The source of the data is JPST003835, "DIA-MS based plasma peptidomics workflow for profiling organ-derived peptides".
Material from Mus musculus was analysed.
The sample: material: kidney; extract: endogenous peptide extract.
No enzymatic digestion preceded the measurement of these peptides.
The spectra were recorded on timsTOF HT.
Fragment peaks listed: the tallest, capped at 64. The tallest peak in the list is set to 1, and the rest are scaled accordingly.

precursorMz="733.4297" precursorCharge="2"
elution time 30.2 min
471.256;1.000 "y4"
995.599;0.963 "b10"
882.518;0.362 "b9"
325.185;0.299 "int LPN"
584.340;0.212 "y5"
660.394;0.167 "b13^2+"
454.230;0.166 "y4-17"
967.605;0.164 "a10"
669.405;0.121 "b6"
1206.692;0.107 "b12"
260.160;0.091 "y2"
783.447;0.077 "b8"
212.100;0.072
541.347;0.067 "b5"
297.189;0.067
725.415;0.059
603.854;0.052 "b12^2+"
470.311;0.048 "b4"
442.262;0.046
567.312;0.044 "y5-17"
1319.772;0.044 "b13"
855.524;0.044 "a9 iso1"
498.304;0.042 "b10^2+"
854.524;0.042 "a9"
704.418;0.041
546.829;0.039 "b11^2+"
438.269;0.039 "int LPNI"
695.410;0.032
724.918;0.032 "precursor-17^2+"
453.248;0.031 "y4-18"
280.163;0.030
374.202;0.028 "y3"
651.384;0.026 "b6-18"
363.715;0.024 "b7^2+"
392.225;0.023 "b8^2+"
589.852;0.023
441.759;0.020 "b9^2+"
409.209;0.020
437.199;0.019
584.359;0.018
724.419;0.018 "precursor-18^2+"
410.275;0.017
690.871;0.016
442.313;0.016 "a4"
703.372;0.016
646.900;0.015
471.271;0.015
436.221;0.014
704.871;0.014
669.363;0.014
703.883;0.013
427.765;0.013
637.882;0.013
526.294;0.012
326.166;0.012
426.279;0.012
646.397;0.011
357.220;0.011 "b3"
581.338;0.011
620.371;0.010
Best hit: RVTIAQGGVLPNIQ
Confidence: 99%
Mods: none
Monoisotopic mass: 1464.8413 Da
Precursor mass error: +2.4 ppm
Explained intensity: 87%
Cleavages seen: 11 of 13
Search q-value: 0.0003
Neutral mass: 1464.845 Da
Order taken from the database: R1-T3